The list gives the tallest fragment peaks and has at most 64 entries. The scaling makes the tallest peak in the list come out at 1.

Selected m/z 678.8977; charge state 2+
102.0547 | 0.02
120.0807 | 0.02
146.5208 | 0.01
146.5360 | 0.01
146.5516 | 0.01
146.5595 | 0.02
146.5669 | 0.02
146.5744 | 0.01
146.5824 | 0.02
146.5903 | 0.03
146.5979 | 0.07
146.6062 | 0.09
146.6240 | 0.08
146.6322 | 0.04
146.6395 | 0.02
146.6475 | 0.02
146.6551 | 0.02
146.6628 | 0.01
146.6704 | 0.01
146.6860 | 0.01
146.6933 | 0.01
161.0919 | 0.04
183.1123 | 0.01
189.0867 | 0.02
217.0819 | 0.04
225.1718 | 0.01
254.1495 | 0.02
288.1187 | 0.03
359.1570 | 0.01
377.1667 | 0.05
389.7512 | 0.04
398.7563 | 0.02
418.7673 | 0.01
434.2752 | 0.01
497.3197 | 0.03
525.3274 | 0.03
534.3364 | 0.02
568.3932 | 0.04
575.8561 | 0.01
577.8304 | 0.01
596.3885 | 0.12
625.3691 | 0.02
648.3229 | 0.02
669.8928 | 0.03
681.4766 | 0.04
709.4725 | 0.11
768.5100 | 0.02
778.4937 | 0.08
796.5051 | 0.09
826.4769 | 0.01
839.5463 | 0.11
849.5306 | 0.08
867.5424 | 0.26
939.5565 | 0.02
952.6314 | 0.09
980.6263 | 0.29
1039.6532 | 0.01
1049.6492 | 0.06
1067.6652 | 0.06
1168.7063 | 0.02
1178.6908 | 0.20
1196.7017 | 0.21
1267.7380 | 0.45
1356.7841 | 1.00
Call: RILGGVISAISEAA (0.99)
Formula: C59H105N17O19; Backbone bonds with an ion: 9 of 13
Assignments: precursor (1356.7841), b13 (1267.7380), b10 (980.6263), b9 (867.5424), b12 (1196.7017), b12-H2O (1178.6908), b6 (596.3885), a9 (839.5463), b7 (709.4725), a10 (952.6314), b8 (796.5051), b8-H2O (778.4937), b9-H2O (849.5306), b11-H2O (1049.6492), b11 (1067.6652), y4 (377.1667), b8-H2O^2+ (389.7512), a6 (568.3932), int SE (217.0819), y2 (161.0919), a7 (681.4766), int SEA (288.1187), b5 (497.3197), precursor-H2O^2+ (669.8928), b11-H2O^2+ (525.3274), a12 (1168.7063), y7 (648.3229), b8^2+ (398.7563), b13-H2O^2+ (625.3691), a8 (768.5100), b11^2+ (534.3364), Imm-E (102.0547), int SE-CO (189.0867), b9^2+ (434.2752), y4-H2O (359.1570)

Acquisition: Organism: Homo sapiens. The peptides under study were measured in the absence of a protease digestion step. Note that the instrument was Orbitrap Fusion.